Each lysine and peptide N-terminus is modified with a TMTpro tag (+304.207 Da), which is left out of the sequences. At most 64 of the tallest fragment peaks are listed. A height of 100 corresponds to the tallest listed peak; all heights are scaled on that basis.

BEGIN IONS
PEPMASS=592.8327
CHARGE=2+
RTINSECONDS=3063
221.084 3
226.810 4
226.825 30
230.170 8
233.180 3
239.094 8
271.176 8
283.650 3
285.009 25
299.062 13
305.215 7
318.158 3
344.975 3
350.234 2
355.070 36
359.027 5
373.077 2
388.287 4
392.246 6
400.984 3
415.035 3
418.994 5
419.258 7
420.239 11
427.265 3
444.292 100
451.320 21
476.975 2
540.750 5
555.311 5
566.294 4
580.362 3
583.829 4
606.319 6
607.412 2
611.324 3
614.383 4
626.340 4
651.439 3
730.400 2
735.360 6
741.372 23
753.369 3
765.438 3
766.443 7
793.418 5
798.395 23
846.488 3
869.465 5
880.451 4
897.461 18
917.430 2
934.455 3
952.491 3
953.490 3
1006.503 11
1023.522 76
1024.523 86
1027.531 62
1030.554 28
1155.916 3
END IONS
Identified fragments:
- y2-NH3, 271.176
- tag ion, 305.215
- b1, 392.246
- y4-NH3, 427.265
- y4, 444.292
- b2, 555.311
- precursor-H2O²⁺, 583.829
- b3, 626.340
- b4, 741.372
- y7, 793.418
- b5, 798.395
- a6, 869.465
- b6, 897.461
Likeliest peptide: SYADGVLR
Conf.: 98%
Not ruled out: none
PTMs: only the fixed ones
Formula: C46[13C]7H86N12[15N]2O16
Calculated mass: 1183.6522 Da
Error: -1.1 ppm
Bonds covered: 6 of 7
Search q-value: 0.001
Neutral mass: 1183.651 Da
Residues the ladder does not order: L7-R8

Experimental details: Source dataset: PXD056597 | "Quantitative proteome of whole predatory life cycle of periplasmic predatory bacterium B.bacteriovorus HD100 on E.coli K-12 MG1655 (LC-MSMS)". The sample was prepared from Bdellovibrio bacteriovorus HD100. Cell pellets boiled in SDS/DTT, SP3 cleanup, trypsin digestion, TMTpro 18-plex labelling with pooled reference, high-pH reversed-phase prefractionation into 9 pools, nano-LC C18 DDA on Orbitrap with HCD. Sample conditions: strain: HD100 and K-12 MG1655; material: cell pellet; genotype: wild type; medium: Ca/HEPES buffer. Protease for the digest: trypsin. The spectra were recorded on Orbitrap Fusion Lumos.